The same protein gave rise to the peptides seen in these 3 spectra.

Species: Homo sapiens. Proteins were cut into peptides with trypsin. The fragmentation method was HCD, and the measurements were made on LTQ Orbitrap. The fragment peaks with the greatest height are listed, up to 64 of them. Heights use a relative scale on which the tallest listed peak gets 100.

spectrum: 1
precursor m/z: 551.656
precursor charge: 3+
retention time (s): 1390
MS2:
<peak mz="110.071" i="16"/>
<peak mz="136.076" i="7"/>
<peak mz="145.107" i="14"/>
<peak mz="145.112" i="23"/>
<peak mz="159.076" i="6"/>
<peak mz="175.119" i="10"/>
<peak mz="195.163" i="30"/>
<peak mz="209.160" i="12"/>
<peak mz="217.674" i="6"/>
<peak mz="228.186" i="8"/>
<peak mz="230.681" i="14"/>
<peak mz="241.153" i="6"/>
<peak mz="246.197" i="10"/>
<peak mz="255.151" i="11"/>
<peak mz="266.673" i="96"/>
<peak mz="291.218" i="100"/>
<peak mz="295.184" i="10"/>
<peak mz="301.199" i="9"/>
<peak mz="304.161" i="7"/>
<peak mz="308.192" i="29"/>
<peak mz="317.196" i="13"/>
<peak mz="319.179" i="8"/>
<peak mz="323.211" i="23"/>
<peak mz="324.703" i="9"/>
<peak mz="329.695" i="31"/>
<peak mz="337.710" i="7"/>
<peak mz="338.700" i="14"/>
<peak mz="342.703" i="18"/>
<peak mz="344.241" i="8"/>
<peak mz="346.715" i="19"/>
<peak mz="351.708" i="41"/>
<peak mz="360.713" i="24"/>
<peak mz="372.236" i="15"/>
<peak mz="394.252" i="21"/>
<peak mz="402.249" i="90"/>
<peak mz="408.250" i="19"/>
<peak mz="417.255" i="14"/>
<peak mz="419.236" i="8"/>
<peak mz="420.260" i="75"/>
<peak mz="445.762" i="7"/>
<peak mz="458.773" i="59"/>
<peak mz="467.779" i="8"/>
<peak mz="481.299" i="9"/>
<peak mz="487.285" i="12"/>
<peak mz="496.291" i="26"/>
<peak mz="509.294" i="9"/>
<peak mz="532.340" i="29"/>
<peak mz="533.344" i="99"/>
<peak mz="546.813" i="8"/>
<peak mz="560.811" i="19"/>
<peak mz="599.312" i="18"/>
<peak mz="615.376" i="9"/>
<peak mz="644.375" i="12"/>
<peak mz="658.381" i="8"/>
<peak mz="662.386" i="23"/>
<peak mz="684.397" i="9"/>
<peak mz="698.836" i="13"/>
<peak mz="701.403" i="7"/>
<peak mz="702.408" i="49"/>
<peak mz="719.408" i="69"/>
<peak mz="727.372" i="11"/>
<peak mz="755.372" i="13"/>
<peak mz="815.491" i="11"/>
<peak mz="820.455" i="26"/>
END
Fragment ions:
mz,ion
291.22,y1 +K(itraq4)
420.26,y2 +E
533.34,y3 +L
662.39,y4 +E
719.41,y5 +G
820.46,y6 +T
209.16,b1^2+ +(itraq4)-K(itraq4)
532.34,b2 +D
266.67,b2^2+
317.20,b3^2+ +T
360.71,b4^2+ +S
417.26,b5^2+ +I
467.78,b6^2+ +T
496.29,b7^2+ +G
560.81,b8^2+ +E
402.25,y2-H2O
644.38,y4-H2O
701.40,y5-H2O
615.38,b3-H2O
308.19,b3-H2O^2+
702.41,b4-H2O
351.71,b4-H2O^2+
815.49,b5-H2O
408.25,b5-H2O^2+
458.77,b6-H2O^2+
487.29,b7-H2O^2+
159.08,int. TG
What it could be:
1) (itraq4)-K(itraq4)DTSITGELEK(itraq4) [fairly confident]

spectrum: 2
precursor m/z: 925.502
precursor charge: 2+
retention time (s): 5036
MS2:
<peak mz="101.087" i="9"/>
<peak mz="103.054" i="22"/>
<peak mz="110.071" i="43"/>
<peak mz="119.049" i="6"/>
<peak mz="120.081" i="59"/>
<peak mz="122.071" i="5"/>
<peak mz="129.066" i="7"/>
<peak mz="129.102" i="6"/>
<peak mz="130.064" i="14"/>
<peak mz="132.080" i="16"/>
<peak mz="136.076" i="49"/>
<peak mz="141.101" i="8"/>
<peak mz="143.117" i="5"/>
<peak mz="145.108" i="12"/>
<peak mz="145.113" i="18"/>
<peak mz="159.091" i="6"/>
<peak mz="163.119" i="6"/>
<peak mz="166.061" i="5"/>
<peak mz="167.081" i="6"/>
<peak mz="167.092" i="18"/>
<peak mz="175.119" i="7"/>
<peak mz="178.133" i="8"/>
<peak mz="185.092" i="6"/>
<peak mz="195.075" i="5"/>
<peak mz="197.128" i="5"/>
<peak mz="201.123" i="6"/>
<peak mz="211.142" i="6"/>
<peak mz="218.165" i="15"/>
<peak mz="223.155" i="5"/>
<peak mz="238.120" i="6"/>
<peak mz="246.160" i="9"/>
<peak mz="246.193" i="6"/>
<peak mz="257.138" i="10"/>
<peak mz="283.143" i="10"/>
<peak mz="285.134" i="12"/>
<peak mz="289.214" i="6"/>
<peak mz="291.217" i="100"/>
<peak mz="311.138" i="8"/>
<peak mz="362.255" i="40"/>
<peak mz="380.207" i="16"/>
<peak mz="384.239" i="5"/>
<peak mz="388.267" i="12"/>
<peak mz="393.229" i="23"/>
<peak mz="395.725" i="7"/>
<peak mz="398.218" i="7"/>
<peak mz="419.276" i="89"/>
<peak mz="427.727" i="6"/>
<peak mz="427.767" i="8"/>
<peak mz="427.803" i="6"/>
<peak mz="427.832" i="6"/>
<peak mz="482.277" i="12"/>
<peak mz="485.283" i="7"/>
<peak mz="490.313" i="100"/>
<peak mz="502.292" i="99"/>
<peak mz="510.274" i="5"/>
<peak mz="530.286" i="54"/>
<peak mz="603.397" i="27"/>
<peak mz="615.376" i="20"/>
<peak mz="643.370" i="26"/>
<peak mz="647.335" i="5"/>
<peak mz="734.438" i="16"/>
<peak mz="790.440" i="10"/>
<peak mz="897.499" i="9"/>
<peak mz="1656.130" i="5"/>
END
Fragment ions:
mz,ion
291.22,y1 +K(itraq4)
362.26,y2 +A
419.28,y3 +G
490.31,y4 +A
603.40,y5 +I
734.44,y6 +M
897.50,y7 +Y
246.16,b1 +(itraq4)-T
393.23,b2 +F
530.29,b3 +H
643.37,b4 +I
790.44,b5 +F
218.17,a1
502.29,a3
615.38,a4
129.07,int. AG
283.14,int. FY-CO
285.13,int. FH
311.14,int. FY
398.22,int. FHI
110.07,immonium H
120.08,immonium F
136.08,immonium Y
What it could be:
1) (itraq4)-TFHIFYYMIAGAK(itraq4) [confident]

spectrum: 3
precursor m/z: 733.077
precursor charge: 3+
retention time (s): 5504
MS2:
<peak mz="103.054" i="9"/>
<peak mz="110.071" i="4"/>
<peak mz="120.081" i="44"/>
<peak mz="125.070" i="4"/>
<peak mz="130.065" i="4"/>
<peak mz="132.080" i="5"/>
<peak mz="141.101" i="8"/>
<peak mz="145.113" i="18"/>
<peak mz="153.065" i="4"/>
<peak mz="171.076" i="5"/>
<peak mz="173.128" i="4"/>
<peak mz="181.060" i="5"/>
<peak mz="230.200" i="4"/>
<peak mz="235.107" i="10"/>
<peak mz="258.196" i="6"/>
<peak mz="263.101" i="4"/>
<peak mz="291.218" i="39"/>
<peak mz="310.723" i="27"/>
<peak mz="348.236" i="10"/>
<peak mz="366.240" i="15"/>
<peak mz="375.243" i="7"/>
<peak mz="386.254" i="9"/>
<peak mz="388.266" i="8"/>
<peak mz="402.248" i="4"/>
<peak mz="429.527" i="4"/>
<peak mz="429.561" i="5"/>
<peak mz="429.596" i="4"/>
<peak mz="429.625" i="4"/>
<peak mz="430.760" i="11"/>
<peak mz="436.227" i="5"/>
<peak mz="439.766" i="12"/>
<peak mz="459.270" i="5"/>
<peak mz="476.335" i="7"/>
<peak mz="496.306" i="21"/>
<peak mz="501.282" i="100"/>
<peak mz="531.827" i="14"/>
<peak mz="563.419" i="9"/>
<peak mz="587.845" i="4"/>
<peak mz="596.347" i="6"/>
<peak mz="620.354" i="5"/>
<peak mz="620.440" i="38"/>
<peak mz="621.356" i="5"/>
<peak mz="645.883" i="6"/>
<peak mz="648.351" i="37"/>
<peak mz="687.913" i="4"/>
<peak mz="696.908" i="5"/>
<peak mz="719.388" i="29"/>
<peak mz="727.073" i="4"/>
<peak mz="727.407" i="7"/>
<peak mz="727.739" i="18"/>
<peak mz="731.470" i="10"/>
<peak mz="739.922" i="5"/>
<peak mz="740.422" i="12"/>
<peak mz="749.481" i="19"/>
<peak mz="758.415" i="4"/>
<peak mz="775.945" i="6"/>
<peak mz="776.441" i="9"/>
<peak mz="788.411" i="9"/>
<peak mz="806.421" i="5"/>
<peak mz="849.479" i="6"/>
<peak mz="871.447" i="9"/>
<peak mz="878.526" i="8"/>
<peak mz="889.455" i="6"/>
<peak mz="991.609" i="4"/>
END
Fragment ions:
mz,ion
291.22,y1 +K(itraq4)
563.42,y2 +K(itraq4)
620.44,y3 +G
310.72,y3^2+
749.48,y4 +E
375.24,y4^2+
878.53,y5 +E
439.77,y5^2+
991.61,y6 +L
496.31,y6^2+
531.83,y7^2+ +A
596.35,y8^2+ +E
645.88,y9^2+ +V
739.92,y11^2+ +ST
258.20,b1 +(itraq4)-L
386.25,b2 +Q
501.28,b3 +D
648.35,b4 +F
719.39,b5 +A
806.42,b6 +S
731.47,y4-H2O
366.24,y4-H2O^2+
430.76,y5-H2O^2+
788.41,b6-H2O
889.46,b7-H2O
230.20,a1
620.35,a4
727.07,precursor-H2O^3+
727.41,precursor-NH3^3+
459.27,int. EGK(itraq4)
120.08,immonium F
What it could be:
1) (itraq4)-LQDFASTVEALEEGK(itraq4)K(itraq4) [confident]

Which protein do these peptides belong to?
Myosin-11 (MYH11, P35749).